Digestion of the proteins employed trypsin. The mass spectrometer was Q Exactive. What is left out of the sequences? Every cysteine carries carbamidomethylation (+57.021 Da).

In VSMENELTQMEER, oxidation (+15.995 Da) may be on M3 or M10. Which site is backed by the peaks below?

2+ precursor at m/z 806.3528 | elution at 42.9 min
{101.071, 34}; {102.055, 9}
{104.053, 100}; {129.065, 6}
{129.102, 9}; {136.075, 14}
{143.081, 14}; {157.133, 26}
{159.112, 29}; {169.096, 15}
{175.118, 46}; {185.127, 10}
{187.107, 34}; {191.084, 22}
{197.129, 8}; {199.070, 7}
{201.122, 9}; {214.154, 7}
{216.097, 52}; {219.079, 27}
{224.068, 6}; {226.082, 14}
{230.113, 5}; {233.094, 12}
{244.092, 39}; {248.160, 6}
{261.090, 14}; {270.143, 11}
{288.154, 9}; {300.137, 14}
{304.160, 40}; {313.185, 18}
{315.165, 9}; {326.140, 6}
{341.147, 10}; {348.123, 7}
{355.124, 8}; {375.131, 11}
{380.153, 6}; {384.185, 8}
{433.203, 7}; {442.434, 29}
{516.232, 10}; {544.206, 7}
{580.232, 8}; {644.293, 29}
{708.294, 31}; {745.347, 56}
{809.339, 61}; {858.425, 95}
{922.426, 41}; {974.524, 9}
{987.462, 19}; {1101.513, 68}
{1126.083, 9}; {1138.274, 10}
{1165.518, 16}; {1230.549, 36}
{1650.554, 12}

The peptide is VSMENELTQM[+15.9949]EER; the site is M10. With the modification on M10 there is a fit to y5 at 708.294, y6 at 809.339 and y7 at 922.426; with it on M3 there is not.

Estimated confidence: 99%
Fragment annotation: y1 175.118 | y2 304.160 | y3 433.203 | y4 580.232 | y5 708.294 | y6 809.339 | y7 922.426 | y9 1165.518 | b2 187.107 | y5-CH4SO 644.293 | y6-CH4SO 745.347 | y7-CH4SO 858.425 | y9-CH4SO 1101.513 | y10-CH4SO 1230.549 | b2-H2O 169.096 | b3-H2O 300.137 | b5-NH3 544.206 | a2 159.112 | int SME 348.123 | int MEN 375.131 | immonium Q 101.071 | immonium E 102.055 | immonium M 104.053